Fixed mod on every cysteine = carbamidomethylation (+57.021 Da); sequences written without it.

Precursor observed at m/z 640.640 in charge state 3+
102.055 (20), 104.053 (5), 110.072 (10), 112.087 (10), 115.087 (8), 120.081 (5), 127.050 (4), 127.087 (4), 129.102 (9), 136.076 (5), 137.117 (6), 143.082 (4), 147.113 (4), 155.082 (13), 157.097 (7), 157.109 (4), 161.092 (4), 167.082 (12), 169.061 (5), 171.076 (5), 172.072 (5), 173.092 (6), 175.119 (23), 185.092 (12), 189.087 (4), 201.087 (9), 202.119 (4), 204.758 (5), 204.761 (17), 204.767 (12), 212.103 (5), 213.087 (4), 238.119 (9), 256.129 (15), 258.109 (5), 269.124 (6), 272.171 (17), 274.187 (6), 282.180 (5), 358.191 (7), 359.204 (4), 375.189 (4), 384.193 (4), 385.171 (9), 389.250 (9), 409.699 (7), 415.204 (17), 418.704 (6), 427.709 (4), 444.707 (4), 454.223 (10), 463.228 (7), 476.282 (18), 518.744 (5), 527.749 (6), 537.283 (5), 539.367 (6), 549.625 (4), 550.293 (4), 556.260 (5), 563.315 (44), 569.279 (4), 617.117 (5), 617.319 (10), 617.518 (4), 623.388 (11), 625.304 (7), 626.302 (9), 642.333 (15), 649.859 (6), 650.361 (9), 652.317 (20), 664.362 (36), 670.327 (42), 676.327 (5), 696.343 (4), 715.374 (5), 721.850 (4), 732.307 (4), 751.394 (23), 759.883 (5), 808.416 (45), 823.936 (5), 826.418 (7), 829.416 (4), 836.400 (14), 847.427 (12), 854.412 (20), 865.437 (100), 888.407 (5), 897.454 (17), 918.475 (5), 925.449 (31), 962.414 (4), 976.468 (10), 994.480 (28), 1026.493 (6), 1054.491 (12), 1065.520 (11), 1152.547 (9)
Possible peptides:
* GNSRPGTPSAEGGSTSSTLR isolated at M+1 (prob. 90%)
Calculated mass: 1917.9140 Da; Backbone bonds with an ion: 15 of 19; Measured neutral mass: 1918.898 Da (M+1 peak); Order taken from the database: G1-N2, S3-R4, P5-G6, T18-L19
Annotated peaks: 175.119 (y1), 389.250 (y3), 476.282 (y4), 563.315 (y5), 664.362 (y6), 751.394 (y7), 808.416 (y8), 865.437 (y9), 994.480 (y10), 1065.520 (y11), 1152.547 (y12), 625.304 (y13++), 172.072 (b2), 415.204 (b4), 569.279 (b6), 670.327 (b7), 384.193 (b8++), 854.412 (b9), 427.709 (b9++), 925.449 (b10), 463.228 (b10++), 1054.491 (b11), 527.749 (b11++), 556.260 (b12++), 157.109 (y1-H2O), 847.427 (y9-H2O), 976.468 (y10-H2O), 652.317 (b7-H2O), 375.189 (b8-H2O++), 836.400 (b9-H2O), 418.704 (b9-H2O++), 454.223 (b10-H2O++), 518.744 (b11-H2O++), 642.333 (a7), 826.418 (a9), 897.454 (a10), 1026.493 (a11), 127.087 (int. PG-CO), 155.082 (int. PG), 157.097 (int. PS-CO), 161.092 (int. ST-CO), 167.082 (int. PS-H2O), 171.076 (int. ST-H2O), 173.092 (int. AE-CO), 185.092 (int. PS), 189.087 (int. ST), 201.087 (int. AE), 238.119 (int. PGT-H2O), 256.129 (int. PGT), 258.109 (int. AEG), 385.171 (int. PSAE), 102.055 (imm E), 112.087 (imm R-NH3)

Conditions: The sample derives from Homo sapiens. Sample details: strain: HEK293; material: cells; method: SILAC labelling; fraction: 05. The peptides come from proteins digested with trypsin. Which fragmentation method? HCD.